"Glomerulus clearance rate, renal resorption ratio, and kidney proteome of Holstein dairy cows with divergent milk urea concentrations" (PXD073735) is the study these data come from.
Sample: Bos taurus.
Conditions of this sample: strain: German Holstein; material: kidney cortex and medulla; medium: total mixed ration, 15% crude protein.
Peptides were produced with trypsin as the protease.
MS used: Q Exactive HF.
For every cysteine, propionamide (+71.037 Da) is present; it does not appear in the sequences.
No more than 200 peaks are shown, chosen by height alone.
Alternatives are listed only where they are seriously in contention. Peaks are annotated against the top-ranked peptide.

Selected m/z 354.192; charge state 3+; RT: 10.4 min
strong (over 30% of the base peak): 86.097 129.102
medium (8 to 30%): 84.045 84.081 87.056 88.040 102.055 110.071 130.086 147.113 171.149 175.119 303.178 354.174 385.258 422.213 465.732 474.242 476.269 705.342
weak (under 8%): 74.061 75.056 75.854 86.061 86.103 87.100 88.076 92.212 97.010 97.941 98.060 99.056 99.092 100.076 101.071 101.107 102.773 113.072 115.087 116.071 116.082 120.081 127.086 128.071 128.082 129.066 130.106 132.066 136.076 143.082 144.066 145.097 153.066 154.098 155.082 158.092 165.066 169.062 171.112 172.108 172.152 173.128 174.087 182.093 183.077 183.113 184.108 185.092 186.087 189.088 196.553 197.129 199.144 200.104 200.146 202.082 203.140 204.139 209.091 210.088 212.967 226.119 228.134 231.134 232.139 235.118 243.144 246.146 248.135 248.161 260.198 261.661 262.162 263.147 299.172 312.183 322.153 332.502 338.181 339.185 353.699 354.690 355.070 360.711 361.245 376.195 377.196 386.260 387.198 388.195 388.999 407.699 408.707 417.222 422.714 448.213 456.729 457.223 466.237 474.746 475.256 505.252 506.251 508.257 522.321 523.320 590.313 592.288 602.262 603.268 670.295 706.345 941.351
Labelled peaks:
m/z 86.097: imm(L/I)
m/z 129.102: y1-H2O
m/z 147.113: y1
m/z 84.081: imm(K-NH3)
m/z 130.086: y1-NH3
m/z 88.040: imm(D)
m/z 705.342: y6
m/z 474.242: y8²⁺
m/z 465.732: y8-NH3²⁺
m/z 87.056: imm(N)
m/z 476.269: y4
m/z 74.061: y1²⁺
m/z 260.198: y2
m/z 417.222: y7²⁺
m/z 361.245: y3
m/z 474.746: y8²⁺ M+1
m/z 87.100: imm(L/I) M+1
m/z 590.313: y5
m/z 706.345: y6 M+1
m/z 408.707: y7-NH3²⁺
m/z 466.237: y8-NH3²⁺ M+1
m/z 130.106: y1-H2O M+1
m/z 101.107: imm(K)
m/z 228.134: b2
Best candidate: LNKDNDTLK
Probability correct: 99%
Runners-up: none close
Bonds covered: 8 of 8
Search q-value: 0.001
Precursor neutral mass: 1059.554 Da